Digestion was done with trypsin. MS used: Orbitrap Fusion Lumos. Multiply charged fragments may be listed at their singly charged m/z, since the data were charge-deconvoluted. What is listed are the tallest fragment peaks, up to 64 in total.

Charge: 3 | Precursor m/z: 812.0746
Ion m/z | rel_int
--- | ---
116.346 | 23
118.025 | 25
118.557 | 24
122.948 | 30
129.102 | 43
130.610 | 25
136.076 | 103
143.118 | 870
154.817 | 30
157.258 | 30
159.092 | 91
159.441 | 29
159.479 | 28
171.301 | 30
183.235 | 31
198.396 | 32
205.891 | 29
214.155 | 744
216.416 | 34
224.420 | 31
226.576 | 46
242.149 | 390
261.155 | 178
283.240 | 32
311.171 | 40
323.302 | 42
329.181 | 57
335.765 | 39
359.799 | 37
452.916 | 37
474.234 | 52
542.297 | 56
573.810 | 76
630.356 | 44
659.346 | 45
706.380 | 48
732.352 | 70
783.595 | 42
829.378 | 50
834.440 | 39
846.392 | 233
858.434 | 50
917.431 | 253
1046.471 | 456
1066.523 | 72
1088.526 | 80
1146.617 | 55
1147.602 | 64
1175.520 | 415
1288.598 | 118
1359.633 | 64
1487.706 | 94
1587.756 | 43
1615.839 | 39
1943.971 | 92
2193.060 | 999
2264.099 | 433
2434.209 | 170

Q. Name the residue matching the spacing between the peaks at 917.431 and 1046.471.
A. The distance between the peaks is 129.040, which fits the residue mass of glutamate (E), 129.043.

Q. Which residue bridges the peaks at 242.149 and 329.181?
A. The peaks are 87.032 apart, matching serine (S) with residue mass 87.032.

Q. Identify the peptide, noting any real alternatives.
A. (cam)-LASYLDKVQALEEANNDLENK - high

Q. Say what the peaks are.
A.
129.10 → y1-H2O
136.08 → imm. Y
143.12 → a1
214.16 → a2
242.15 → b2
261.16 → y2
311.17 → b3-H2O
329.18 → b3
474.23 → b4-H2O
573.81 → b10++
630.36 → b11++
732.35 → y6
846.39 → y7
917.43 → y8
1046.47 → y9
1088.53 → y19-NH3++
1146.62 → b10
1175.52 → y10
1288.60 → y11
1359.63 → y12
1487.71 → y13
2193.06 → y19
2264.10 → y20
2434.21 → precursor